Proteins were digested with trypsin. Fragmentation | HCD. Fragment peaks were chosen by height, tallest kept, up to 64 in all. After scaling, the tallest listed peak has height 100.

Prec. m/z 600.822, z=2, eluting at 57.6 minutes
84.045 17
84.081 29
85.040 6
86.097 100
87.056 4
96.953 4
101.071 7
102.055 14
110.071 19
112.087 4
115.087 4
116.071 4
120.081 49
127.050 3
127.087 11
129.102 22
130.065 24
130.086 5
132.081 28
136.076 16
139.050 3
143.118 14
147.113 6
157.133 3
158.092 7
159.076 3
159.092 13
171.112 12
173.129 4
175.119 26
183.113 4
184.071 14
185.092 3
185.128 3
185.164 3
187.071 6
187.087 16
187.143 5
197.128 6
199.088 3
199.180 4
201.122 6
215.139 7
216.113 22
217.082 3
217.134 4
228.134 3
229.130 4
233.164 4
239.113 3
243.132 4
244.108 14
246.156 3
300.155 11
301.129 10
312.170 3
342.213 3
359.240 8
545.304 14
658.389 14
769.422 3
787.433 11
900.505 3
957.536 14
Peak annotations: imm(E-H2O) (84.045); imm(L/I) (86.097); imm(E) (102.055); imm(R-NH3) (112.087); y1-NH3 (158.092); imm(W) (159.092); y1 (175.119); a2 (216.113); y2-NH3 (229.130); b2 (244.108); y2 (246.156); int(GLE) (300.155); b3 (301.129); y3-NH3 (342.213); y3 (359.240); y5 (545.304); y6 (658.389); y7-H2O (769.422); y7 (787.433); y8 (900.505); y9 (957.536)
Proposed peptide: GWGLELGELAR (99%)
Elemental formula: C54H85N15O16
Matched intensity: 45%
Bond coverage: 8 of 10
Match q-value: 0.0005